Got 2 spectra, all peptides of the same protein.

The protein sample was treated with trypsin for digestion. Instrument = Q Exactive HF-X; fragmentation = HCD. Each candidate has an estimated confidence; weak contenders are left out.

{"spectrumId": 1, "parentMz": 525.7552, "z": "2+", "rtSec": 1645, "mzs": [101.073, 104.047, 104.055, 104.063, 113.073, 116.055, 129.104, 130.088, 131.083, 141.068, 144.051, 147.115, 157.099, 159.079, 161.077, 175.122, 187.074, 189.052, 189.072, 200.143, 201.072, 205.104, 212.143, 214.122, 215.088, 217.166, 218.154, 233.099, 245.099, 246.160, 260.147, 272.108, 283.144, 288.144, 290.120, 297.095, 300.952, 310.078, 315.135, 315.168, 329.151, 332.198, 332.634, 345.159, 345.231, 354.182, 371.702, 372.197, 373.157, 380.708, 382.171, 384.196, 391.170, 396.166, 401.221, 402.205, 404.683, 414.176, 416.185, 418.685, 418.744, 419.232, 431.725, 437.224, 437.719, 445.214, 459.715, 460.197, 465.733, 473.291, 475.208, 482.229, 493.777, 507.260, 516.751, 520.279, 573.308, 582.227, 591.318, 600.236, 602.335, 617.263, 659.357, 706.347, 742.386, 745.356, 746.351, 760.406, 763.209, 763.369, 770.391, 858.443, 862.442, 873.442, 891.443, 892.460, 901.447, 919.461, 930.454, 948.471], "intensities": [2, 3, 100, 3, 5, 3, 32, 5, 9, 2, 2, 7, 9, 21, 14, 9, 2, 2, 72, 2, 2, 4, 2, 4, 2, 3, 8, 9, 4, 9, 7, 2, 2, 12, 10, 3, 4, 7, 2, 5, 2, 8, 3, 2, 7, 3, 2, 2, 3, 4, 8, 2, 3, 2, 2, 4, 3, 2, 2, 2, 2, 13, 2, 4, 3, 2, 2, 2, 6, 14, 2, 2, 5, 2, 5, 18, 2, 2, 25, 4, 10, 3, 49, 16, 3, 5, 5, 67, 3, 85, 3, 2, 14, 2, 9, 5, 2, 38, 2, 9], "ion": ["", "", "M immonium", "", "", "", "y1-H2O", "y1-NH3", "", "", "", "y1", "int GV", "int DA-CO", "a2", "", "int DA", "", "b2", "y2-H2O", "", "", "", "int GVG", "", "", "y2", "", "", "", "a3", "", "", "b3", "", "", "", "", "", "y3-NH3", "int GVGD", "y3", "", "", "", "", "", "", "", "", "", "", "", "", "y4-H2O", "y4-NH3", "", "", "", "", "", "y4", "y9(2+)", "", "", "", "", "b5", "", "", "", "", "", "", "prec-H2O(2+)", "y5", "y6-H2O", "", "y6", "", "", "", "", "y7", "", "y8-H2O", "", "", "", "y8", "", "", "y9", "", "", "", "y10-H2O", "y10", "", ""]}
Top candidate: MGVGDATSNAK
P(correct): 99%

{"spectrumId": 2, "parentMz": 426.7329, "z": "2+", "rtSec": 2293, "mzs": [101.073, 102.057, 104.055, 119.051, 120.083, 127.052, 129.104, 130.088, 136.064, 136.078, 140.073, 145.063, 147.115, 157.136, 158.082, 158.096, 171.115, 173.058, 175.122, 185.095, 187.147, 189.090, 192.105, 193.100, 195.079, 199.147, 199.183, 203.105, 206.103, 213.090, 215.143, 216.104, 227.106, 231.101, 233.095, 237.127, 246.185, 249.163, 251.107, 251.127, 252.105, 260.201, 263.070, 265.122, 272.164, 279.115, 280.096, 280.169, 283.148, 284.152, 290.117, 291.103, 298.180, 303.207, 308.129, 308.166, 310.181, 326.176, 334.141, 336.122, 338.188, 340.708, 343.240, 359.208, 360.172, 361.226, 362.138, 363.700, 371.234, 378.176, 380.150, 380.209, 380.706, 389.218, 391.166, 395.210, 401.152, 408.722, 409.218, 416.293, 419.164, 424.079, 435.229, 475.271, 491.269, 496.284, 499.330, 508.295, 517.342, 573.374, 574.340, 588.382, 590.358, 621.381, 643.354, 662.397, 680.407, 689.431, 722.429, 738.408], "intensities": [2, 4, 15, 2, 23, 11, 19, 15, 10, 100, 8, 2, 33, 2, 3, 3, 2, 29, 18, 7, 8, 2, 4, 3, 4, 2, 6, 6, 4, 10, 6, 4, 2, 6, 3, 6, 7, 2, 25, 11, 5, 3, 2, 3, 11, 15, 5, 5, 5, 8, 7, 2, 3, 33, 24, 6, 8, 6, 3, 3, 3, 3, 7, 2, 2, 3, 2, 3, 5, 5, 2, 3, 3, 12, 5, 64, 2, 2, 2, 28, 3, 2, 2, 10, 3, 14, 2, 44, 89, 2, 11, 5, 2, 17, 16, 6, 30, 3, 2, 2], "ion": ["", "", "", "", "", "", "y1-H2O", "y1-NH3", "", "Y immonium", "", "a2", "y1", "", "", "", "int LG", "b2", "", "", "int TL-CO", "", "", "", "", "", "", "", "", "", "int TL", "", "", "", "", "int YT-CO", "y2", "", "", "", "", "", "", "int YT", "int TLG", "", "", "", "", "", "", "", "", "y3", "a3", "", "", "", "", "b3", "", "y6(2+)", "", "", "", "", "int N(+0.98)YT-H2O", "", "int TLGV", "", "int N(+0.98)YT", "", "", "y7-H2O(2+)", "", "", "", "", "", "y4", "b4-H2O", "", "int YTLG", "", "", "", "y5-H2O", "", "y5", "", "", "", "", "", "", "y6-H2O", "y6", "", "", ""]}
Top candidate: GN(+0.98)YTLGVK
P(correct): 95%

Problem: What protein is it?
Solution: Large ribosomal subunit protein uL5 (rplE, A0A1D2KUG4, Brochothrix thermosphacta).

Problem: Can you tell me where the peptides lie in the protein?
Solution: MGVGDATSNAK (38-48), GNYTLGVK (126-133).

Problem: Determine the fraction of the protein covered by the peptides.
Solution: 19 of 179 residues covered (11%).